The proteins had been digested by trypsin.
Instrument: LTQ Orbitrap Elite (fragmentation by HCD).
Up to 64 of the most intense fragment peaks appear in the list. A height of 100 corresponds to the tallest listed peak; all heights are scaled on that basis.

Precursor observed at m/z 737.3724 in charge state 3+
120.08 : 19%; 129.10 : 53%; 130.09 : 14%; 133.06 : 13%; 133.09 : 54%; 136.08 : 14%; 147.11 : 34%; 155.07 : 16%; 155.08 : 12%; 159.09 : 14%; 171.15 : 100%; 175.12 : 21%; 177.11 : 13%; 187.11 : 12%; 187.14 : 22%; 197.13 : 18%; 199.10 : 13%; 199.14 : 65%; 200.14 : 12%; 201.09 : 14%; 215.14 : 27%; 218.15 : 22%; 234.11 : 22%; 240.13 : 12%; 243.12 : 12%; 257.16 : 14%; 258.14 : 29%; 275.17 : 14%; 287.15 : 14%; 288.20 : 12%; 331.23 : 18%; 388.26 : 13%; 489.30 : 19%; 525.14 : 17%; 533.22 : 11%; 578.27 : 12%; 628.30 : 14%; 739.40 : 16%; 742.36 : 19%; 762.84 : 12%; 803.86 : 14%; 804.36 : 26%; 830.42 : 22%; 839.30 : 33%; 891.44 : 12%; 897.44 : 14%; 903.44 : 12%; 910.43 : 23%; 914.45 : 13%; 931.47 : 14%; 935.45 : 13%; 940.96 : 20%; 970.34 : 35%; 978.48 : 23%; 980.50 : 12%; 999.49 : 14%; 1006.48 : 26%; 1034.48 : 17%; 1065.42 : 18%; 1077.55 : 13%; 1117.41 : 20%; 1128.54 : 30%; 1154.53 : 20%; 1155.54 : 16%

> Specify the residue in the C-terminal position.
Lysine [K].

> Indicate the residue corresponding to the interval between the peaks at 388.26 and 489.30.
A residue mass of 101.05, that of threonine (T), matches the observed gap of 101.04.

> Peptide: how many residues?
Length: 20 residues.

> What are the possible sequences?
VVMSSGGHQHLVSC(+57.02)LETLQK (very strong)

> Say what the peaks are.
* 147.11 = y1
* 275.17 = y2
* 388.26 = y3
* 489.30 = y4
* 891.44 = y7
* 978.48 = y8
* 1077.55 = y9
* 897.44 = y16++
* 940.96 = y17++
* 1006.48 = y18++
* 199.14 = b2
* 129.10 = y1-H2O
* 130.09 = y1-NH3
* 257.16 = y2-H2O
* 258.14 = y2-NH3
* 171.15 = a2

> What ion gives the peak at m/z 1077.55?
m/z 1077.55 is identified as y9, representing the last 9 residues (VSCLETLQK), charge 1+.

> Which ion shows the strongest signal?
The peak at m/z 171.15 is assigned to a2, which represents the first 2 residues (VV), charge 1+, minus CO.